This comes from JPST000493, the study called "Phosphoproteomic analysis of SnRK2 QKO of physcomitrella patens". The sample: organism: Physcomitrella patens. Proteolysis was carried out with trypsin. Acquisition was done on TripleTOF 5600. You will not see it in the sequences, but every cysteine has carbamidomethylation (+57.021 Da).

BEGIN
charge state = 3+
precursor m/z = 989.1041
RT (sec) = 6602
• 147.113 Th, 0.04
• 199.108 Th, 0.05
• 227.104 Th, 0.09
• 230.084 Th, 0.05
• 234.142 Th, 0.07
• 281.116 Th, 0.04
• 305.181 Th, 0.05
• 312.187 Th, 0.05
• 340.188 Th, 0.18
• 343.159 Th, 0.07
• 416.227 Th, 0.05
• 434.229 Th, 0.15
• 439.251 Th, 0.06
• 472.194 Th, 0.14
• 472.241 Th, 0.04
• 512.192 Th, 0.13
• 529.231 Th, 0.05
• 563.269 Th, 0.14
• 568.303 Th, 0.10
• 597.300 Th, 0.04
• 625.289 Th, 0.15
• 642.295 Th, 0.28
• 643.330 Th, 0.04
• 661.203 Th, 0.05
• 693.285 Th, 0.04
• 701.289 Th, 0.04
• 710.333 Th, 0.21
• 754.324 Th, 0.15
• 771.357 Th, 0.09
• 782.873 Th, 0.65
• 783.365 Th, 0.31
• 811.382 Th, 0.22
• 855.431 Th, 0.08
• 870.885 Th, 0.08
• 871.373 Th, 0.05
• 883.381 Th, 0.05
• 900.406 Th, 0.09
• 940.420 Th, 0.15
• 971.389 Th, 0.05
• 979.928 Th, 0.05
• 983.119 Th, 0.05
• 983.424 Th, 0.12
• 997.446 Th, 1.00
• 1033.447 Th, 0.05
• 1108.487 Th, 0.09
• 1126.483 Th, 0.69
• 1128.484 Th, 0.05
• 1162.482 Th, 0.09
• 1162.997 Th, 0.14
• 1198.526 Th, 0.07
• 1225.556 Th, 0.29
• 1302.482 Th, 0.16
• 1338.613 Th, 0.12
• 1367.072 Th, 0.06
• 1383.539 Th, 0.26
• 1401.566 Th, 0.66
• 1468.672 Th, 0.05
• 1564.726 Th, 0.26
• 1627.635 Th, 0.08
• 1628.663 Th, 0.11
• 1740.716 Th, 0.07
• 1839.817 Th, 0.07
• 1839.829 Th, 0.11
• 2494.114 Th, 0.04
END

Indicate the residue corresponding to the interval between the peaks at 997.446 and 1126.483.
The gap amounts to 129.037; the matching residue is glutamate (E) at residue mass 129.043.

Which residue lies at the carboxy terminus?
That is lysine (K).

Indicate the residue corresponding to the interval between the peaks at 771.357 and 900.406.
The spacing comes out at 129.049. That corresponds to glutamate (E), residue mass 129.043.

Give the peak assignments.
997.45 y9 | 1126.48 y10 | 1401.57 b13 | 782.87 y14^2+ | 1225.56 y11 | 1383.54 b13-H2O | 1564.73 y14 | 811.38 y7 | 710.33 y6 | 340.19 internal-PEL | 1302.48 b12 | 625.29 b6-NH3 | 940.42 y8 | 434.23 y4 | 754.32 b7-NH3 | 563.27 y5 | 512.19 b5-NH3 | 983.42 p-NH3^3+ | 227.10 internal-PE | 771.36 b7 | 900.41 b8 | 1108.49 y10-H2O | 1162.48 y21^2+ | 1627.64 b15 | 234.14 y2 | 343.16 b3 | 1839.82 b17 | 1740.72 b16 | 439.25 internal-VPEL | 199.11 internal-PE-CO | 529.23 b5 | 883.38 b8-NH3 | 983.12 p-H2O^3+ | 1033.45 y19^2+ | 305.18 y3 | 147.11 y1 | 2494.11 y23

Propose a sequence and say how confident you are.
DNLEGIEEGDDDVPELVEGETFEEASK
Reliability: very strong, 99%
Close rivals: none

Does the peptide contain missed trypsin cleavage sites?
Missed sites: 0.

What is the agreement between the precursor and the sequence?
Error in ppm: +0.7 (calculated m/z 989.1034).